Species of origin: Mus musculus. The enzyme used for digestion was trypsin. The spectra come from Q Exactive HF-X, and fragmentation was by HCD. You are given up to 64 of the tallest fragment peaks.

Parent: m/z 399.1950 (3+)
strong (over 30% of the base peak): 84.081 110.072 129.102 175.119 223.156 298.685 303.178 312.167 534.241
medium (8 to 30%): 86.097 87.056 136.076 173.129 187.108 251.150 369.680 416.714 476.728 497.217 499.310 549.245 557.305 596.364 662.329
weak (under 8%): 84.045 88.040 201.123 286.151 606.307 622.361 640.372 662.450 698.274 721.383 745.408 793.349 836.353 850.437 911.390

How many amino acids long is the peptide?
Peptide length = 9 residues.

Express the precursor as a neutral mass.
(m/z − 1.00728) × 3 = 1194.563 Da.

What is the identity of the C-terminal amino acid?
R, arginine.

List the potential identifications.
KDVDDYERR 0.99

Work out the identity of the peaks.
175.119 = y1; 312.167 = y4^2+; 369.680 = y5^2+; 476.728 = y7^2+; 534.241 = y8^2+; 836.353 = y6-NH3; 84.045 = E-H2O immonium; 84.081 = K-NH3 immonium; 88.040 = D immonium; 136.076 = Y immonium

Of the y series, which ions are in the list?
y1, y4, y5, y7 and y8.